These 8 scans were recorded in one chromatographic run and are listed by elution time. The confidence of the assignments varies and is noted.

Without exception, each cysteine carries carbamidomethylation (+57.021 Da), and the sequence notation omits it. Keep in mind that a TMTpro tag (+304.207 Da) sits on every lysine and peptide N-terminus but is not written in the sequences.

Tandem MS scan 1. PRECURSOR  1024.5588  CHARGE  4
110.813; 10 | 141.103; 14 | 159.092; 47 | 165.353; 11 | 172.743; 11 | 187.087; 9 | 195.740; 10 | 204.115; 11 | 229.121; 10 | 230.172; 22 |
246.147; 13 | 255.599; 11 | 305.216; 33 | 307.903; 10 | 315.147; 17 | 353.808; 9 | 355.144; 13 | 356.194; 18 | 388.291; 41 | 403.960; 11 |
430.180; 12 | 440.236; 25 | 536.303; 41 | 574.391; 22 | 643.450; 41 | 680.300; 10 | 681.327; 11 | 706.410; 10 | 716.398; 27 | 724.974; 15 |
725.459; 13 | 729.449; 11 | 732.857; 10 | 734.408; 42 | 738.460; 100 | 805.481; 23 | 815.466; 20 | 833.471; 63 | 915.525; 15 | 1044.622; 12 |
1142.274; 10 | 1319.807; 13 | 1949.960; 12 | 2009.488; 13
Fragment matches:
- W immonium, 159.092
- y2-NH3, 229.121
- y2, 246.147
- intact tag, 305.216
- int(WQ), 315.147
- int(PPC), 355.144
- y3-H2O, 356.194
- b3, 536.303
- int(PIK), 643.450
- a5, 706.410
- b5-H2O, 716.398
- b9-H2O++, 729.449
- b5, 734.408
- b9++, 738.460
- a6, 805.481
- b6-H2O, 815.466
- b6, 833.471
- b12++, 915.525
Candidate: SGSPTVPIKPPCIPNGKENFSGGTSLWQNI (60%)

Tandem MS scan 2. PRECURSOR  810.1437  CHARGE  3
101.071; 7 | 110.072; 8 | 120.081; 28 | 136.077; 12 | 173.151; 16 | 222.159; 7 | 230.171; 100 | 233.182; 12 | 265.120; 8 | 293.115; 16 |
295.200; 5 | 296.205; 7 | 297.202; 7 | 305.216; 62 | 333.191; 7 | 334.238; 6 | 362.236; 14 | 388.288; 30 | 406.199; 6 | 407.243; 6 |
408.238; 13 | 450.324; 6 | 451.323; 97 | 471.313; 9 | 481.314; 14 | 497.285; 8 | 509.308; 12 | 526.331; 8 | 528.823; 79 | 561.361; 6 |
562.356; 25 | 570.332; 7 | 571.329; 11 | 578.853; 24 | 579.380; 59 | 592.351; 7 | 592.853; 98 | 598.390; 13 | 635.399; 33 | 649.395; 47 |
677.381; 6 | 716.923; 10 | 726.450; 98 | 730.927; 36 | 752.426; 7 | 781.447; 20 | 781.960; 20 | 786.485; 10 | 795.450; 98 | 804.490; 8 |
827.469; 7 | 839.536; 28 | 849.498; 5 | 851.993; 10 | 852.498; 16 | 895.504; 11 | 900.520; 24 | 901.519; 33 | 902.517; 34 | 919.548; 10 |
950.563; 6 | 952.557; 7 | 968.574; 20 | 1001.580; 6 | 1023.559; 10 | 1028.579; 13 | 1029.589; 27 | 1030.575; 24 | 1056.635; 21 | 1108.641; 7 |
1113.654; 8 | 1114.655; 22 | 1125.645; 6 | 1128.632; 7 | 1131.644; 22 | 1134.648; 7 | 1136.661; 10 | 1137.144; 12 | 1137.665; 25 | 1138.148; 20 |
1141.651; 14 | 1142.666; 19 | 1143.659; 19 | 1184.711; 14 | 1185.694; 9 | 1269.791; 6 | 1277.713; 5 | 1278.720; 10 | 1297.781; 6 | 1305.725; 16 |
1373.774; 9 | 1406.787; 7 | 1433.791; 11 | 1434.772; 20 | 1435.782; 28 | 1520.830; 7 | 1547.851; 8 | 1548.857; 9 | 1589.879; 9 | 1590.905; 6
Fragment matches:
- Q immonium, 101.071
- F immonium, 120.081
- Y immonium, 136.077
- int(YE-CO), 265.120
- int(YE), 293.115
- intact tag, 305.216
- b1, 362.236
- int(IYE), 406.199
- y1, 451.323
- b3++, 471.313
- a2, 481.314
- b2, 509.308
- b4++, 528.823
- y2-NH3, 562.356
- y2, 579.380
- b5++, 592.853
- b6++, 649.395
- y3, 726.450
- b7++, 730.927
- b8++, 795.450
- y4, 839.536
- b9++, 851.993
- b9++ isotope, 852.498
- y5-H2O, 950.563
- y5, 968.574
- b4, 1056.635
- y6, 1131.644
- a6, 1269.791
- b6, 1297.781
- b8, 1589.879
Candidate: GFKDQIYEIFQK (99%)

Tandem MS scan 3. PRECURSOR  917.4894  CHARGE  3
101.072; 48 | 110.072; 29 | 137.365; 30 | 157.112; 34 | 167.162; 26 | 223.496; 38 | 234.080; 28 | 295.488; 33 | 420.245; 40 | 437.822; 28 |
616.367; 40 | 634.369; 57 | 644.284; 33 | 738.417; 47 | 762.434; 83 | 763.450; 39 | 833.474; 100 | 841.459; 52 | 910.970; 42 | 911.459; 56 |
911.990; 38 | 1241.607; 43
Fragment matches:
- Q immonium, 101.072
- b1, 420.245
- b3-H2O, 616.367
- b3, 634.369
- b4, 762.434
- b5, 833.474
- y7, 841.459
- y17++, 910.970
- y11, 1241.607
Candidate: DLTQAPPPSGLQGLDDIGYIGYR (90%)

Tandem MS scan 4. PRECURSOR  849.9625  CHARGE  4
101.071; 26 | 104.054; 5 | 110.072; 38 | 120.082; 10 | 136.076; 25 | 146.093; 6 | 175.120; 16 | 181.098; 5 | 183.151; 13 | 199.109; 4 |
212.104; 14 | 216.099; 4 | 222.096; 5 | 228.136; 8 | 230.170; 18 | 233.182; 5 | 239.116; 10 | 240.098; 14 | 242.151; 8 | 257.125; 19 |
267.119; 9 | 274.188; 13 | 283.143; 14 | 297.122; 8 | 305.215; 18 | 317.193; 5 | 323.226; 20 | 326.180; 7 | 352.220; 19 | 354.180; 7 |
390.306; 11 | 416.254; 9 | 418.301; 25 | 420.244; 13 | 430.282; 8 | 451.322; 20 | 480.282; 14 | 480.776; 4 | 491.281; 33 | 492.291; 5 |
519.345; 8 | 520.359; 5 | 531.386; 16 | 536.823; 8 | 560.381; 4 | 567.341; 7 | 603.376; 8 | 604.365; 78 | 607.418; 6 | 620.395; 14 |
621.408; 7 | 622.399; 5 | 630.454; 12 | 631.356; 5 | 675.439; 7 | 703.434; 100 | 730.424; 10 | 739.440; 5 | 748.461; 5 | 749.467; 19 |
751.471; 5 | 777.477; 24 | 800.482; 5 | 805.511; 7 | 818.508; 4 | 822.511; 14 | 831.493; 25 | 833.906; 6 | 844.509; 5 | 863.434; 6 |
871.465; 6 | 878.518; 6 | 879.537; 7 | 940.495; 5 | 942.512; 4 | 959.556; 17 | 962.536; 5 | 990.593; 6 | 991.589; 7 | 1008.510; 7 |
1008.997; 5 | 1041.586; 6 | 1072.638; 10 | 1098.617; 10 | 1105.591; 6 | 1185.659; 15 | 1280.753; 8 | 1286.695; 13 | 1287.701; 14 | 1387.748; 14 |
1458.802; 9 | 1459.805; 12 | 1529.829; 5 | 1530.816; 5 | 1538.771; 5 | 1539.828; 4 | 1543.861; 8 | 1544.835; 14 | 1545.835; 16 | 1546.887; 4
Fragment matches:
- Q immonium, 101.071
- H immonium, 110.072
- Y immonium, 136.076
- y1, 175.120
- int(GAS), 216.099
- int(QGA), 257.125
- int(PNA), 283.143
- intact tag, 305.215
- y3, 317.193
- int(PNAA), 354.180
- y4, 430.282
- b2, 491.281
- y5, 567.341
- b3, 604.365
- a4, 675.439
- b4, 703.434
- y7, 777.477
- b5, 831.493
- y8, 878.518
- b6-NH3, 942.512
- b6, 959.556
- y9, 1041.586
- b7, 1072.638
- y10, 1098.617
- y11, 1185.659
- y12, 1286.695
- y12 isotope, 1287.701
- y13, 1387.748
- y14, 1458.802
- y14 isotope, 1459.805
- y15, 1529.829
Candidate: ADIVQQLLQQGASPNAATTSGYTPLHLAAR (98%)

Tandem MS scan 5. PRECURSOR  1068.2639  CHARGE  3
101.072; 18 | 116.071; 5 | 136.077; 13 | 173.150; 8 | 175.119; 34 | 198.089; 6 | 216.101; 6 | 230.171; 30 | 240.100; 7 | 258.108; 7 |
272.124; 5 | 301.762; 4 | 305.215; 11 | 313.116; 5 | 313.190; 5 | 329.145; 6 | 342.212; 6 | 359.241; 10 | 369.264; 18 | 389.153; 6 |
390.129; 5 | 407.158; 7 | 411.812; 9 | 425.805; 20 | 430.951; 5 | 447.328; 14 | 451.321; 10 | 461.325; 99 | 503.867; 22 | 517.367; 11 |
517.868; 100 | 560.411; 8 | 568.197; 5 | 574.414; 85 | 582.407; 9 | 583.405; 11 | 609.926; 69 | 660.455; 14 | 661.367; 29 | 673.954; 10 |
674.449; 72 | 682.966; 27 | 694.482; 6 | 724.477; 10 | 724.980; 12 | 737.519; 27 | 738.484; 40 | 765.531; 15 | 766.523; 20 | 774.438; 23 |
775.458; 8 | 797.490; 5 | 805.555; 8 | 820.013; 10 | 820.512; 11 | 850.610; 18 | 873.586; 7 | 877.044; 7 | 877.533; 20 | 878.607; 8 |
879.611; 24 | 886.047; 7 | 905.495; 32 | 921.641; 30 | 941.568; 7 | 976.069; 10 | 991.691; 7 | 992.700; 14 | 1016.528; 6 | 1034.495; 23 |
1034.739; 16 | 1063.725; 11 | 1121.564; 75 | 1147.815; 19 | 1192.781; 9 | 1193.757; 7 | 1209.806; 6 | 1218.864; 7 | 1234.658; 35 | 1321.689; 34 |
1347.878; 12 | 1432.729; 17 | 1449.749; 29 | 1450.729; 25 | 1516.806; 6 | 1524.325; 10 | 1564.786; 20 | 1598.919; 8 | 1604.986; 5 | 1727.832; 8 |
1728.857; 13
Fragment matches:
- Q immonium, 101.072
- Y immonium, 136.077
- y1, 175.119
- int(QS-H2O), 198.089
- int(QS), 216.101
- int(EQ-H2O), 240.100
- int(EQ), 258.108
- intact tag, 305.215
- int(QAL), 313.190
- int(AEQ), 329.145
- y3-NH3, 342.212
- y3, 359.241
- b1++, 369.264
- int(QYD), 407.158
- b2++, 425.805
- b3++, 461.325
- b4++, 517.868
- b5++, 574.414
- b6++, 609.926
- y6, 661.367
- b7++, 674.449
- b1, 737.519
- b8++, 738.484
- y7, 774.438
- b9++, 820.013
- b9++ isotope, 820.512
- b2, 850.610
- b10++, 877.533
- y8, 905.495
- b3, 921.641
- b11++, 941.568
- b12-H2O++, 976.069
- y9-H2O, 1016.528
- b4, 1034.739
- y10, 1121.564
- b5, 1147.815
- b6, 1218.864
- y11, 1234.658
- y12, 1321.689
- b7, 1347.878
- y13-NH3, 1432.729
- y13, 1449.749
- y14, 1564.786
- y15, 1727.832
Candidate: KLAILAEQYDQSISEMLSSQALR (99%)

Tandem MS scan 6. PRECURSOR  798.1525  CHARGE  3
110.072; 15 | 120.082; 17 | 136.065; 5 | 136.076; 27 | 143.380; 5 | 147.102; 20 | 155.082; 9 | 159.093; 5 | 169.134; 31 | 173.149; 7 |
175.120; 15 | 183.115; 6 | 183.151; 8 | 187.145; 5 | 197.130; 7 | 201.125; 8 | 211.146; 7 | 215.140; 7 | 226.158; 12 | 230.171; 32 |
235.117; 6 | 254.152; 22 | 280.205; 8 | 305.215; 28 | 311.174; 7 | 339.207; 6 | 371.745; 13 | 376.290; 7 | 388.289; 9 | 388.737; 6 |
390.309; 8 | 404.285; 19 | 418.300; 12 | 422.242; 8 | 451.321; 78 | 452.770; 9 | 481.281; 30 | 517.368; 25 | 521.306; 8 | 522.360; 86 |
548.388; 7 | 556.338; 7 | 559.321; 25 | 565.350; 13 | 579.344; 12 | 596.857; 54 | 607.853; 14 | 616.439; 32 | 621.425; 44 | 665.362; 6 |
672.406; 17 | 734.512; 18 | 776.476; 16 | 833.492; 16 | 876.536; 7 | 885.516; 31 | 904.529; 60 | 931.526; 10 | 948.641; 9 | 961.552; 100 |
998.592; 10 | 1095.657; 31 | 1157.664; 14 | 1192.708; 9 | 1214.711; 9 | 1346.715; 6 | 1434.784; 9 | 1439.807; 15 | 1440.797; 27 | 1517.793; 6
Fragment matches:
- int(GP), 155.082
- int(PV-CO), 169.134
- int(VT-H2O), 183.115
- int(TL-CO), 187.145
- int(PV), 197.130
- int(VT), 201.125
- int(TL), 215.140
- int(GPV), 254.152
- intact tag, 305.215
- int(GPVG), 311.174
- a1, 376.290
- b1, 404.285
- y1, 451.321
- b2, 517.368
- y2, 522.360
- b3, 616.439
- y3, 621.425
- y4, 734.512
- b4, 776.476
- b5, 833.492
- a6, 876.536
- b6, 904.529
- y6, 948.641
- b7, 961.552
- b9, 1157.664
Candidate: VLVCGAGPVGMVTLLVAK (99%)

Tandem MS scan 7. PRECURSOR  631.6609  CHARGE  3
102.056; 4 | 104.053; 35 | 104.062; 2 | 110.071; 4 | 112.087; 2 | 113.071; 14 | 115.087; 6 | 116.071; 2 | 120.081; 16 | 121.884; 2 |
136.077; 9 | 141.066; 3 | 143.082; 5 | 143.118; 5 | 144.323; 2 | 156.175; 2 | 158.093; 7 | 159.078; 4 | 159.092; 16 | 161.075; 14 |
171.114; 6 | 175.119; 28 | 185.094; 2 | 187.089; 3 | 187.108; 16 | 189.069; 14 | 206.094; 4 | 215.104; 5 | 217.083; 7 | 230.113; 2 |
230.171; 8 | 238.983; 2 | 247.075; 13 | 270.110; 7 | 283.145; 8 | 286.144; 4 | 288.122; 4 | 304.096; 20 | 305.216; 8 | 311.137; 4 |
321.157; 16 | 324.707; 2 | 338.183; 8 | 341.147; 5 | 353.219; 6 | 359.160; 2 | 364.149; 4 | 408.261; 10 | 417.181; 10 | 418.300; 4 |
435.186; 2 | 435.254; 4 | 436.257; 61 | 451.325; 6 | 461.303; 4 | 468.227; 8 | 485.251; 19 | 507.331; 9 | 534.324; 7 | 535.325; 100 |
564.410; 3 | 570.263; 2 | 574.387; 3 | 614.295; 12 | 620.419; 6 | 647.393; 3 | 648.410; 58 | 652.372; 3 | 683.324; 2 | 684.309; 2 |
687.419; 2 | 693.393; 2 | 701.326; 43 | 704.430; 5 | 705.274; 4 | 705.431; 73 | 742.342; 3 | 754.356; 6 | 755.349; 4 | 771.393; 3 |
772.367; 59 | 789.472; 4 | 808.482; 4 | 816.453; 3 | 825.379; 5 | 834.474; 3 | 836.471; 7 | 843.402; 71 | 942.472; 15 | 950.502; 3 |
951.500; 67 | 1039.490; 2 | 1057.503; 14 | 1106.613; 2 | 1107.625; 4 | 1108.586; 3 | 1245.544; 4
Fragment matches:
- E immonium, 102.056
- M immonium, 104.053
- R-NH3 immonium, 112.087
- int(AA-CO), 115.087
- F immonium, 120.081
- Y immonium, 136.077
- int(AS-H2O), 141.066
- int(AA), 143.082
- int(IG-CO), 143.118
- y1-NH3, 158.093
- int(AS), 159.078
- int(GM-CO), 161.075
- int(IG), 171.114
- y1, 175.119
- int(DV-CO), 187.108
- int(GM), 189.069
- int(DV), 215.104
- int(SE), 217.083
- int(AAS), 230.113
- int(MD), 247.075
- int(ASE-H2O), 270.110
- int(FY-CO), 283.145
- int(ASE), 288.122
- int(GMD), 304.096
- intact tag, 305.216
- int(FY), 311.137
- y2-NH3, 321.157
- y2, 338.183
- int(AASE), 359.160
- int(SEF), 364.149
- a1, 408.261
- int(IGMD), 417.181
- int(ASEF), 435.186
- b1, 436.257
- y3-NH3, 468.227
- y3, 485.251
- a2, 507.331
- b2, 535.325
- y4, 614.295
- a3, 620.419
- b3, 648.410
- y5-H2O, 683.324
- b4-H2O, 687.419
- y5, 701.326
- b4, 705.431
- y6-H2O, 754.356
- y6, 772.367
- a5, 808.482
- b5, 836.471
- y7, 843.402
- y8, 942.472
- b6, 951.500
- y9-H2O, 1039.490
- y9, 1057.503
Candidate: MVIGMDVAASEFYR (99%)

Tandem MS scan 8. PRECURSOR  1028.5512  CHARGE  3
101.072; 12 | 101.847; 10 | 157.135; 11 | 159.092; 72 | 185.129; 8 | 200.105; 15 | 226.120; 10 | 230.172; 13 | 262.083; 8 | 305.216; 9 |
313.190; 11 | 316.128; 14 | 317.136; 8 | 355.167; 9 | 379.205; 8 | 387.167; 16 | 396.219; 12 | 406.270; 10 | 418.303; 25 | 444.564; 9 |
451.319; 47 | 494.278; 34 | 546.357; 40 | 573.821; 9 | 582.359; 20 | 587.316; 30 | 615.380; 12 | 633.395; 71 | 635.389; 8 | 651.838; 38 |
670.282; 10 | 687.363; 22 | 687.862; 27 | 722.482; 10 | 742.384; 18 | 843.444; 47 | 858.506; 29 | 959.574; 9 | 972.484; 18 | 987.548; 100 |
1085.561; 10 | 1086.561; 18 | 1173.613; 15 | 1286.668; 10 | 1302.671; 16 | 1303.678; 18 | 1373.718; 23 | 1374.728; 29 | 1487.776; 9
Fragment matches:
- Q immonium, 101.072
- int(AI-CO), 157.135
- W immonium, 159.092
- int(AI), 185.129
- int(QA), 200.105
- int(PQ), 226.120
- intact tag, 305.216
- int(AIQ), 313.190
- int(EW), 316.128
- int(WEA), 387.167
- b1, 418.303
- y1, 451.319
- b2, 546.357
- y2, 582.359
- b3-H2O, 615.380
- b3, 633.395
- int(PQEWE), 670.282
- y3, 742.384
- y4, 843.444
- b5, 858.506
- y5, 972.484
- b6, 987.548
- y6, 1085.561
- b7, 1173.613
- b8, 1302.671
- b8 isotope, 1303.678
- b9, 1373.718
- b9 isotope, 1374.728
Candidate: IQSPQEWEAIQALTVLETCMK (99%)

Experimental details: Biological source: Mus musculus. Conditions of this sample: material: medial prefrontal cortex. Peptides were produced with trypsin as the protease. Run on Orbitrap Fusion Lumos.